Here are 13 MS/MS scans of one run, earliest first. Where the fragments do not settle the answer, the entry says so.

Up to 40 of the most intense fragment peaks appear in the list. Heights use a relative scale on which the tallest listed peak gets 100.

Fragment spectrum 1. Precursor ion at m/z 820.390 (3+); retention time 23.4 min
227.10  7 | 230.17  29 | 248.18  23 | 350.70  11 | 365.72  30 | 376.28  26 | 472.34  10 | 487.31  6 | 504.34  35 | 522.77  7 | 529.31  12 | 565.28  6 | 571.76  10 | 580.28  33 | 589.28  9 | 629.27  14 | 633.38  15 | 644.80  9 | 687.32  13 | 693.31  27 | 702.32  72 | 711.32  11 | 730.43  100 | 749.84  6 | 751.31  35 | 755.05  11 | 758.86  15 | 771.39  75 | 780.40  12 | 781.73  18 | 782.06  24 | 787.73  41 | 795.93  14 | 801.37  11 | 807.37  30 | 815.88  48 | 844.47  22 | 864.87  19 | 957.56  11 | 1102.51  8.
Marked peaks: 376.28 is y1 +K[TMT6plex], 504.34 is y2 +Q, 633.38 is y3 +E, 730.43 is y4 +P, 365.72 is y4^2, 844.47 is y5 +N, 957.56 is y6 +L, 571.76 is b8^2, 629.27 is b9^2 +D, 751.31 is b11^2 +ED, 864.87 is b13^2 +LN, 487.31 is y2-NH3, 350.70 is b5-H3PO4^2, 522.77 is b8-H3PO4^2, 580.28 is b9-H3PO4^2, 644.80 is b10-H3PO4^2, 702.32 is b11-H3PO4^2, 758.86 is b12-H3PO4^2, 815.88 is b13-H3PO4^2, 227.10 is int. PE, 230.17 is cleaved tag
What it could be:
* [TMT6plex]-GRTSS[Phospho]TNEDEDLNPEQK[TMT6plex] isolated at M+1 (low, 50%)
* [TMT6plex]-GRTS[Phospho]STNEDEDLNPEQK[TMT6plex] isolated at M+1 (very low, 35%)
* [TMT6plex]-GRT[Phospho]SSTNEDEDLNPEQK[TMT6plex] isolated at M+1 (very low, 10%)

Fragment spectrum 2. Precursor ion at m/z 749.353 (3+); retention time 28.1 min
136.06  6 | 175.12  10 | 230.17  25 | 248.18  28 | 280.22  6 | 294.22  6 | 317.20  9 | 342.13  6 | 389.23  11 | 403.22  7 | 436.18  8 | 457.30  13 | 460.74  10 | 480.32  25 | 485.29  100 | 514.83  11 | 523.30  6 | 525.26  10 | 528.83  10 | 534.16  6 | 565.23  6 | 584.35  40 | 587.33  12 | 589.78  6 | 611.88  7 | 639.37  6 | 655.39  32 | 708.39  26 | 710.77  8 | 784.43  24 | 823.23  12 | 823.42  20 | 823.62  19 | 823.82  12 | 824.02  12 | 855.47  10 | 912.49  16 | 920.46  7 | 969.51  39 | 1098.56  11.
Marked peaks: 175.12 is y1 +R, 584.35 is y6, 655.39 is y7 +A, 784.43 is y8 +E, 855.47 is y9 +A, 912.49 is y10 +G, 969.51 is y11 +G, 1098.56 is y12 +E, 317.20 is b1 +[TMT6plex]-S, 485.29 is b3 +PA, 639.37 is b5 +PG, 708.39 is b6-H3PO4, 920.46 is b8-H3PO4, 457.30 is a3, 342.13 is int. PDE, 534.16 is int. PGS[Phospho]PD, 230.17 is cleaved tag
What it could be:
* [TMT6plex]-SPAPGS[Phospho]PDEEGGAEAPAAGIR isolated at M+1 (high, 99%)

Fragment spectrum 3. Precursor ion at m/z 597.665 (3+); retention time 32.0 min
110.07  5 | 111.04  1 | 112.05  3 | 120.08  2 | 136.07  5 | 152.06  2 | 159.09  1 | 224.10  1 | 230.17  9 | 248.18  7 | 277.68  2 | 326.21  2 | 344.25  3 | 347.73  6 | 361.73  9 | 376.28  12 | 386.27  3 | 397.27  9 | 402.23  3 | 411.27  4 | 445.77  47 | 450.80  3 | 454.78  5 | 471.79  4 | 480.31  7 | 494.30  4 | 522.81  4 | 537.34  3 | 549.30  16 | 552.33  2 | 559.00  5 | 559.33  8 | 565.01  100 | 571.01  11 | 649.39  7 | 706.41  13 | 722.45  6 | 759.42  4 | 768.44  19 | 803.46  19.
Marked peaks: 376.28 is y1 +K[TMT6plex], 649.39 is y3 +SW, 706.41 is y4 +G, 803.46 is y5 +P, 402.23 is y5^2, 386.27 is b1 +[TMT6plex]-R, 277.68 is b3^2 +PA, 326.21 is b4^2 +P, 722.45 is b5 +A, 361.73 is b5^2, 411.27 is b6^2 +V, 537.34 is b3-NH3, 445.77 is b7-H3PO4^2, 494.30 is b8-H3PO4^2, 522.81 is b9-H3PO4^2, 565.01 is prec-H3PO4^3, 159.09 is imm. W, 230.17 is cleaved tag
What it could be:
* [TMT6plex]-RPAPAVS[Phospho]PGSWK[TMT6plex] (high, 99%)

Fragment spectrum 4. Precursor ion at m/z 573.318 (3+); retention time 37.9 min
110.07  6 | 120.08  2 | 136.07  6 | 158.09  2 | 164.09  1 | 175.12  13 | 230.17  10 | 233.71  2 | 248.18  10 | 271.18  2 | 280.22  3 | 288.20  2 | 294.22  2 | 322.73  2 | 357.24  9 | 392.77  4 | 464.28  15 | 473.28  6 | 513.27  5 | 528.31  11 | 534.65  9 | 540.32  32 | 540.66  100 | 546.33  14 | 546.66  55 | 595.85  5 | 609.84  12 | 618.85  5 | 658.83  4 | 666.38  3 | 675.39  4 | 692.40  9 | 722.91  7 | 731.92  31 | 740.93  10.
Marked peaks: 175.12 is y1 +R, 288.20 is y2 +L, 692.40 is y5 +QYL, 294.22 is b1^2 +[TMT6plex]-K[TMT6plex], 322.73 is b2^2 +G, 513.27 is b5^2 +S[Phospho]VD, 658.83 is b7^2 +QY, 158.09 is y1-NH3, 271.18 is y2-NH3, 675.39 is y5-NH3, 357.24 is b3-H3PO4^2, 464.28 is b5-H3PO4^2, 528.31 is b6-H3PO4^2, 609.84 is b7-H3PO4^2, 666.38 is b8-H3PO4^2, 540.32 is prec-H3PO4^3, 230.17 is cleaved tag, 540.66 is prec-H3PO4^3 13C
What it could be:
* [TMT6plex]-K[TMT6plex]GS[Phospho]VDQYLLR isolated at M+1 (high, 99%)

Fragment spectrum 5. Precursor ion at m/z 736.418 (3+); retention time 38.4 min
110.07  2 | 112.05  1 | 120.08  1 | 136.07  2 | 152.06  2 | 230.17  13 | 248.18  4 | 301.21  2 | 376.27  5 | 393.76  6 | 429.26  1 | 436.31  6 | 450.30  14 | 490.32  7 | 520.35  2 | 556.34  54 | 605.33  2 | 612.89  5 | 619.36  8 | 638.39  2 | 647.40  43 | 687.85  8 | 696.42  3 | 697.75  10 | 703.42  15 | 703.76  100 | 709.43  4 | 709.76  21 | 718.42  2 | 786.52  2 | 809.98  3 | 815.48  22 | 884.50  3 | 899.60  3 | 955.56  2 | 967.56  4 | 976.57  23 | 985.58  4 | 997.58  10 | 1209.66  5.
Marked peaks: 376.27 is y1 +K[TMT6plex], 490.32 is y2 +N, 619.36 is y3 +E, 718.42 is y4 +V, 815.48 is y5 +P, 301.21 is b1 +[TMT6plex]-A, 429.26 is b2 +Q, 786.52 is b3 +K[TMT6plex], 393.76 is b3^2, 899.60 is b4 +L, 450.30 is b4^2, 556.34 is b6^2 +PD, 612.89 is b7^2 +L, 884.50 is y6-H3PO4, 997.58 is y7-H3PO4, 1209.66 is y9-H3PO4, 605.33 is y9-H3PO4^2, 647.40 is b8-H3PO4^2, 809.98 is b11-H3PO4^2, 703.42 is prec-H3PO4^3, 230.17 is cleaved tag, 703.76 is prec-H3PO4^3 13C
What it could be:
* [TMT6plex]-AQK[TMT6plex]LPDLS[Phospho]PVENK[TMT6plex] isolated at M+1 (high, 99%)

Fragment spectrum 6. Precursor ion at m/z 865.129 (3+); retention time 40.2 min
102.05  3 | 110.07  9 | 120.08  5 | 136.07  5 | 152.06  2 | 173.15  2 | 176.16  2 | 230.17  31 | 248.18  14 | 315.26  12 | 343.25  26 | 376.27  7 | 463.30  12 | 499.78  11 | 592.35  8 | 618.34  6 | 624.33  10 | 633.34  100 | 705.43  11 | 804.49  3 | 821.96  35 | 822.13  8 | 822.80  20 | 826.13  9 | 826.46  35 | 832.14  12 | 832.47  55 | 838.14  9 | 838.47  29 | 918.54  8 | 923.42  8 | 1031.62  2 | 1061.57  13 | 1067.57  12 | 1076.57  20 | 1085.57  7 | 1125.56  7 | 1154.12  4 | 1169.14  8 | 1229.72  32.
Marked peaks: 376.27 is y1 +K[TMT6plex], 463.30 is y2 +S, 592.35 is y3 +E, 705.43 is y4 +L, 804.49 is y5 +V, 918.54 is y6 +N, 1031.62 is y7 +I, 1229.72 is y9 +PT, 1125.56 is y18^2, 343.25 is b1 +[TMT6plex]-L, 499.78 is b7^2, 1076.57 is y18-H3PO4^2, 633.34 is b10-H3PO4^2, 315.26 is a1, 832.14 is prec-H3PO4^3, 102.05 is imm. E, 230.17 is cleaved tag, 832.47 is prec-H3PO4^3 13C
What it could be:
* [TMT6plex]-LPNNSSRPST[Phospho]PTINVLESK[TMT6plex] isolated at M+1 (medium, 80%)
* [TMT6plex]-LPNNSSRPS[Phospho]TPTINVLESK[TMT6plex] isolated at M+1 (very low, 15%)

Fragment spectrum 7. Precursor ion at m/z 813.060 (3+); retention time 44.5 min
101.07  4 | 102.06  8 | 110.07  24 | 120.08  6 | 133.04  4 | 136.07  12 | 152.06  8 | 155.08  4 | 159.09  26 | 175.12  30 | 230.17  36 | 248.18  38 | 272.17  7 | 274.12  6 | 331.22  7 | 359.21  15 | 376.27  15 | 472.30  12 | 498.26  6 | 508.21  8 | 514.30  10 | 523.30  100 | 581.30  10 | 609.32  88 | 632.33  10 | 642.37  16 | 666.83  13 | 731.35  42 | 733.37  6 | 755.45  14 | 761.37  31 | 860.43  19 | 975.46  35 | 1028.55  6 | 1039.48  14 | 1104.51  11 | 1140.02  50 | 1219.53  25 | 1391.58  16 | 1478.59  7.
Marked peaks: 175.12 is y1 +R, 331.22 is y2 +R, 523.30 is y8^2, 609.32 is y10^2 +GD, 666.83 is y11^2 +D, 731.35 is y12^2 +E, 1039.48 is y17^2, 359.21 is b1 +[TMT6plex]-E, 472.30 is b2 +L, 632.33 is b3 +C[Carbamidomethyl], 761.37 is b4 +E, 860.43 is b5 +V, 975.46 is b6 +D, 1104.51 is b7 +E, 1219.53 is b8 +D, 1391.58 is b10 +GD, 514.30 is y4-NH3, 642.37 is y5-NH3, 755.45 is y6-NH3, 1028.55 is y8-NH3, 733.37 is a4, 274.12 is int. LC[Carbamidomethyl], 101.07 is imm. Q, 102.06 is imm. E, 133.04 is imm. C(cam), 159.09 is imm. W, 230.17 is cleaved tag
What it could be:
* [TMT6plex]-ELC[Carbamidomethyl]EVDEDGDSWLQVTRR isolated at M+1 (high, 99%)

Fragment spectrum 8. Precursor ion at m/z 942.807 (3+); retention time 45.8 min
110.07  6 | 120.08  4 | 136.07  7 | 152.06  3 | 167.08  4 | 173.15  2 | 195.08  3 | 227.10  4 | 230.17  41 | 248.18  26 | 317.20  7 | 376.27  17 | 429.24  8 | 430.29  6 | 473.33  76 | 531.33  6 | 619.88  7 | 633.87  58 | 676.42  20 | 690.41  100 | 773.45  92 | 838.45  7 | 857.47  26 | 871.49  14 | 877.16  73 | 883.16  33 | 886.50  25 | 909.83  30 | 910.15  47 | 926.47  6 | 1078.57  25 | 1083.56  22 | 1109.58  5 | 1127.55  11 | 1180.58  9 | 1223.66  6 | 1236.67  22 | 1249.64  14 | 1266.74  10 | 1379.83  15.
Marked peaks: 376.27 is y1 +K[TMT6plex], 473.33 is y2 +P, 317.20 is b1 +[TMT6plex]-S, 430.29 is b2 +L, 531.33 is b3 +T, 838.45 is b6 +GSY, 1266.74 is b8 +AK[TMT6plex], 633.87 is b8^2, 1379.83 is b9 +L, 690.41 is b9^2, 857.47 is y6-H3PO4, 429.24 is y6-H3PO4^2, 1083.56 is y8-H3PO4, 773.45 is b11-H3PO4^2, 886.50 is b13-H3PO4^2, 926.47 is b13-H2O^2, 1127.55 is b17-H3PO4^2, 227.10 is int. PE, 230.17 is cleaved tag
What it could be:
* [TMT6plex]-SLTGSYAK[TMT6plex]LPS[Phospho]PEPSMS[Phospho]PK[TMT6plex] isolated at M+2 (fairly high, 85%)
* [TMT6plex]-SLTGSYAK[TMT6plex]LPS[Phospho]PEPS[Phospho]MSPK[TMT6plex] isolated at M+2 (very low, 10%)

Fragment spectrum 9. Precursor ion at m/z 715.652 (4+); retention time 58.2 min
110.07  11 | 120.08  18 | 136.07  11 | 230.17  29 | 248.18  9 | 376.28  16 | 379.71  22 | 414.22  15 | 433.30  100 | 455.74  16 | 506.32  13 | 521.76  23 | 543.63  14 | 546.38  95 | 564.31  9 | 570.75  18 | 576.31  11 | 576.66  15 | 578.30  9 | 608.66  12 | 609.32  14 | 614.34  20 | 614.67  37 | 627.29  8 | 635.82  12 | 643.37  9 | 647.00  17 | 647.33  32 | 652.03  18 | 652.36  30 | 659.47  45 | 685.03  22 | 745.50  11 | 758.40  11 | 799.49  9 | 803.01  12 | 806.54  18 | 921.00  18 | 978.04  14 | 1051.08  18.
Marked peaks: 376.28 is y1 +K[TMT6plex], 433.30 is y2 +G, 546.38 is y3 +L, 659.47 is y4 +I, 806.54 is y5 +F, 745.50 is y9^2, 803.01 is y10^2 +D, 506.32 is b2 +[TMT6plex]-LY, 643.37 is b3 +H, 758.40 is b4 +D, 379.71 is b4^2, 570.75 is b7^2 +S[Phospho]TN, 627.29 is b8^2 +I, 647.00 is b12^3, 414.22 is b5-H3PO4^2, 521.76 is b7-H3PO4^2, 578.30 is b8-H3PO4^2, 635.82 is b9-H3PO4^2, 921.00 is b12-H3PO4^2, 1051.08 is b14-H3PO4^2, 110.07 is imm. H, 120.08 is imm. F, 230.17 is cleaved tag, 647.33 is b12^3 13C
What it could be:
* [TMT6plex]-LYHDS[Phospho]TNIDK[TMT6plex]VNLFILGK[TMT6plex] isolated at M+2 (fairly high, 95%)

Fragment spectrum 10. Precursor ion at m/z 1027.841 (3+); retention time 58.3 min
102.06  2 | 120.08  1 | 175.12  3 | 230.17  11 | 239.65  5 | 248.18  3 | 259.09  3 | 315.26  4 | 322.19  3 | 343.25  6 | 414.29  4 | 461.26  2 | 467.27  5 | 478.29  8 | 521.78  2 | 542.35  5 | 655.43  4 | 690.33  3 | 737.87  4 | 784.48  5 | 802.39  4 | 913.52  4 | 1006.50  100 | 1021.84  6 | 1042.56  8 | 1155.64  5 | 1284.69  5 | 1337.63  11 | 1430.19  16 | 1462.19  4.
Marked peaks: 175.12 is y1 +R, 322.19 is y2 +F, 478.29 is y3 +R, 239.65 is y3^2, 467.27 is y7^2, 343.25 is b1 +[TMT6plex]-I, 414.29 is b2 +A, 542.35 is b3 +Q, 655.43 is b4 +L, 784.48 is b5 +E, 913.52 is b6 +E, 1042.56 is b7 +E, 1155.64 is b8 +L, 1284.69 is b9 +E, 461.26 is y3-NH3, 690.33 is y5-NH3, 315.26 is a1, 1021.84 is prec-NH3^3, 102.06 is imm. E, 120.08 is imm. F, 230.17 is cleaved tag
What it could be:
* [TMT6plex]-IAQLEEELEEEQSNM[Oxidation]ELLNDRFR isolated at M+1 (fairly high, 90%)
* [TMT6plex]-IAQLEEELEEEQSN[Deamidated]M[Oxidation]ELLNDRFR (very low, 5%)

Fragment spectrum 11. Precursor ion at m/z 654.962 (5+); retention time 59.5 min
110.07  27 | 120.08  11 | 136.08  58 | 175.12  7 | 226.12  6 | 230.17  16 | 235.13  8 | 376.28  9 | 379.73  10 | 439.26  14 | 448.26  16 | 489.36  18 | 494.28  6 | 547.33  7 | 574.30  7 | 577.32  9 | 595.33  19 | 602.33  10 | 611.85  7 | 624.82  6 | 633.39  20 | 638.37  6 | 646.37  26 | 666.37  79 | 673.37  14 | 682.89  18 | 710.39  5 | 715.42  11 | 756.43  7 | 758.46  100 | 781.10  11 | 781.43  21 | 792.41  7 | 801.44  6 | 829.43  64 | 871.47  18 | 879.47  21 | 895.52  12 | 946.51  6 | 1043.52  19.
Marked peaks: 376.28 is y1 +K[TMT6plex], 489.36 is y2 +L, 758.46 is y5 +PGD, 379.73 is y5^2, 895.52 is y6 +H, 448.26 is y6^2, 547.33 is y8^2 +VV, 611.85 is y9^2 +E, 682.89 is y11^2 +AA, 756.43 is y12^2 +F, 781.10 is y17^3, 494.28 is b2 +[TMT6plex]-TY, 595.33 is b3 +T, 666.37 is b4 +A, 829.43 is b5 +Y, 1043.52 is b7 +VD, 879.47 is b11^2, 439.26 is y6-H2O^2, 638.37 is y10-H2O^2, 577.32 is b3-H2O, 801.44 is a5, 602.33 is int. EK[TMT6plex]D, 715.42 is int. DLEK[TMT6plex], 110.07 is imm. H, 120.08 is imm. F, 136.08 is imm. Y, 230.17 is cleaved tag, 781.43 is y17^3 13C
What it could be:
* [TMT6plex]-TYTAYVDLEK[TMT6plex]DFAAEVVHPGDLK[TMT6plex] isolated at M+2 (high, 99%)

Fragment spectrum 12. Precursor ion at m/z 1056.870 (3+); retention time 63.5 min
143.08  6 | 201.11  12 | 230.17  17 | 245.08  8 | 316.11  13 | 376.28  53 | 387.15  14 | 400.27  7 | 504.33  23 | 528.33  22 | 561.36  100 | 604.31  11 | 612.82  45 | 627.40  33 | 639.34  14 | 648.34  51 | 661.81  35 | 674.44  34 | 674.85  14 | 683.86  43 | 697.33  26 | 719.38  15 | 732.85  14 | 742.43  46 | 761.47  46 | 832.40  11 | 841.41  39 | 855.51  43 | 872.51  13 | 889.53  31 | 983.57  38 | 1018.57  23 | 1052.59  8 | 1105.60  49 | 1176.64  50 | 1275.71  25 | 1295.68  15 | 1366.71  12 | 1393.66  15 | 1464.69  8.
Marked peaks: 376.28 is y1 +K[TMT6plex], 504.33 is y2 +Q, 561.36 is y3 +G, 674.44 is y4 +L, 761.47 is y5 +S, 889.53 is y6 +Q, 1018.57 is y7 +E, 1105.60 is y8 +S, 1176.64 is y9 +A, 1275.71 is y10 +V, 400.27 is b2 +[TMT6plex]-GL, 528.33 is b3 +Q, 627.40 is b4 +V, 742.43 is b5 +D, 855.51 is b6 +L, 983.57 is b7 +Q, 1393.66 is b11, 1464.69 is b12 +A, 872.51 is y6-NH3, 1052.59 is b8-H3PO4, 1295.68 is b11-H3PO4, 1366.71 is b12-H3PO4, 143.08 is int. AA, 245.08 is int. ED, 316.11 is int. AED, 387.15 is int. AAED, 230.17 is cleaved tag
What it could be:
* [TMT6plex]-GLQVDLQS[Phospho]DGAAAEDIVASEQSLGQK[TMT6plex] isolated at M+1 (high, 99%)

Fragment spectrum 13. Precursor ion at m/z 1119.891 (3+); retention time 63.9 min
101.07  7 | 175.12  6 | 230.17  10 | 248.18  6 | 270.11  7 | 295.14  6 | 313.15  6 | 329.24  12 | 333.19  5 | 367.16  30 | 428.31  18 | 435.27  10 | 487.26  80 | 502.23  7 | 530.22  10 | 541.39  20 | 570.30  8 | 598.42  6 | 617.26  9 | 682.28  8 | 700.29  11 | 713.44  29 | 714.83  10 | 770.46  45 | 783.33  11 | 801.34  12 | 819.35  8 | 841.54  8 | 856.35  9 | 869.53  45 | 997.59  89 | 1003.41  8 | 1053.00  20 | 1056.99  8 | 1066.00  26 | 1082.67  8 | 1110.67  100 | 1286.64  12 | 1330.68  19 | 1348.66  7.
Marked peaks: 175.12 is y1 +R, 333.19 is y3 +GT, 487.26 is y5 +PG, 856.35 is y8 +STT[Phospho], 714.83 is y14^2, 329.24 is b1 +[TMT6plex]-V, 428.31 is b2 +V, 541.39 is b3 +L, 598.42 is b4 +G, 713.44 is b5 +D, 770.46 is b6 +G, 869.53 is b7 +V, 997.59 is b8 +Q, 1110.67 is b9 +L, 570.30 is y6-H3PO4, 1330.68 is y14-H3PO4, 270.11 is int. PGD, 313.15 is int. TPGG, 367.16 is int. PPGD, 530.22 is int. PPGDY, 617.26 is int. PPGDYS, 101.07 is imm. Q, 230.17 is cleaved tag
What it could be:
* [TMT6plex]-VVLGDGVQLPPGDYSTTPGGTLFSTT[Phospho]PGGTR isolated at M+1 (fairly high, 90%)
* [TMT6plex]-VVLGDGVQLPPGDYSTTPGGTLFS[Phospho]TTPGGTR isolated at M+1 (very low, 5%)

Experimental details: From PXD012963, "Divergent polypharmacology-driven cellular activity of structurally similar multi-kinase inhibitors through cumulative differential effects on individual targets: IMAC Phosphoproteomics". The analysed material came from Homo sapiens. The study compares two structurally related multi-kinase inhibitors, foretinib and cabozantinib, in lung cancer cells to explain their different anticancer activity. This dataset holds IMAC phosphoproteomics of H1155 cells treated with either drug or DMSO in duplicate, with all six samples combined in one TMT 6-plex pool and split into fractions. Recorded for this sample: strain: NCI-H1155; material: cells; health: lung cancer cell line; dose: 1 µM; time: 3 h; extract: IMAC phosphopeptide enrichment; tmt channels: DMSO vehicle, foretinib, cabozantinib (duplicates each). Proteins were cut into peptides with trypsin. Spectrometer: Q Exactive.